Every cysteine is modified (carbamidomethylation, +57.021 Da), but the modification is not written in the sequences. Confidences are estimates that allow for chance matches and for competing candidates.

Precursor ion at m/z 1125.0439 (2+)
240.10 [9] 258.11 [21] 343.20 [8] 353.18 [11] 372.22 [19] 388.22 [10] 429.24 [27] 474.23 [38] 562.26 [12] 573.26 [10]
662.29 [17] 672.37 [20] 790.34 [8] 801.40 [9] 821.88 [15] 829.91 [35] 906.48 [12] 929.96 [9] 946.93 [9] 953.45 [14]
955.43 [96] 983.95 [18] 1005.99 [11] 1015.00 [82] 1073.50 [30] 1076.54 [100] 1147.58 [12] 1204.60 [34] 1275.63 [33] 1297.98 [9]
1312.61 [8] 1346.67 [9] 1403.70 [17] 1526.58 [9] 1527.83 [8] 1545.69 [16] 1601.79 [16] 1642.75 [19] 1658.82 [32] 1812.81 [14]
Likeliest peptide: GYP[Oxidation]GSIGPTGAAGAP[Oxidation]GPHGSVGPAGK
Posterior probability: 0.70
Neutral mass: 2248.073 Da
Fragment ions:
372.22 → y4
429.24 → y5
672.37 → y8
906.48 → y10
1076.54 → y12
1147.58 → y13
1204.60 → y14
1275.63 → y15
1346.67 → y16
1403.70 → y17
1601.79 → y19
801.40 → y19^2+
1658.82 → y20
829.91 → y20^2+
1015.00 → y24^2+
1005.99 → y24-H2O^2+
573.26 → b6-H2O
240.10 → P[Oxidation]GS-H2O internal
258.11 → P[Oxidation]GS internal

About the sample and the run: The protein sample was treated with trypsin for digestion. Spectra from LTQ Orbitrap Velos.